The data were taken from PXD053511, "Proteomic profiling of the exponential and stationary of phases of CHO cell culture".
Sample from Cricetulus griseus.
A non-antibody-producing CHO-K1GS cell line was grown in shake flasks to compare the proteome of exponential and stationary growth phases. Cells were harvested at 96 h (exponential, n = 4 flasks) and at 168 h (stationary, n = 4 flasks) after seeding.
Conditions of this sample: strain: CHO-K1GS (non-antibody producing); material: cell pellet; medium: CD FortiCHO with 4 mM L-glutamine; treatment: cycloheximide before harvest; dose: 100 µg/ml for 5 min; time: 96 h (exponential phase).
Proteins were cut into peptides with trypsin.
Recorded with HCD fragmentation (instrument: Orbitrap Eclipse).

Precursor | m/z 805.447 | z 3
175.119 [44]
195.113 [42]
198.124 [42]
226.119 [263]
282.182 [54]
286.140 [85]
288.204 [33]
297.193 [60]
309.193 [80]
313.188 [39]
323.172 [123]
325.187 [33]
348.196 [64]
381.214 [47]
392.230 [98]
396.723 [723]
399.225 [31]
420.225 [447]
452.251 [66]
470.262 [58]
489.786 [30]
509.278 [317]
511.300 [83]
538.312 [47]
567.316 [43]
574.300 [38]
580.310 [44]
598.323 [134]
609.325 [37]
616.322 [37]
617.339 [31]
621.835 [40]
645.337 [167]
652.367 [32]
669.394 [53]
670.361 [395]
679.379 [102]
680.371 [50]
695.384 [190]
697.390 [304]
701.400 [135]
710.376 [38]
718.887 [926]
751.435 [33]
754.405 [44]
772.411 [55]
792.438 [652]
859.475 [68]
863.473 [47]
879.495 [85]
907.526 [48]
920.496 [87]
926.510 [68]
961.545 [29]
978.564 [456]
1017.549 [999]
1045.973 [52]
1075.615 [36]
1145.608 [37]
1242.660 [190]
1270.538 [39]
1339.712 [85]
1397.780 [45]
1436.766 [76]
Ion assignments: 175.119 (y1) | 195.113 (int(PP)) | 198.124 (int(PQ-28)) | 226.119 (int(PQ)) | 282.182 (int(PLA)) | 286.140 (b3) | 313.188 (int(LAQ)) | 323.172 (int(PPQ)) | 325.187 (int(QVP)) | 348.196 (y7^2) | 381.214 (b4-18) | 396.723 (y8^2) | 399.225 (b4) | 420.225 (int(PPPQ)) | 452.251 (b5-18) | 470.262 (b5) | 509.278 (y11^2) | 511.300 (y5) | 574.300 (int(PPPQPG)) | 580.310 (b6-18) | 598.323 (b6) | 621.835 (y13^2) | 669.394 (a7) | 670.361 (y14^2) | 679.379 (b7-18) | 695.384 (y7) | 697.390 (b7) | 710.376 (y15-17^2) | 718.887 (y15^2) | 754.405 (y16^2) | 792.438 (y8) | 859.475 (y18^2) | 863.473 (y9) | 907.526 (b9) | 920.496 (y10) | 961.545 (b10-17) | 978.564 (b10) | 1017.549 (y11) | 1075.615 (b11) | 1145.608 (y12) | 1242.660 (y13) | 1339.712 (y14) | 1397.780 (b14) | 1436.766 (y15)
Ranked matches:
#1 EGVLAQVPLAPPPQPGAPPSPAPAR: 0.98
PTMs: none
Chemical formula: C110H176N30O31
Matched intensity: 86%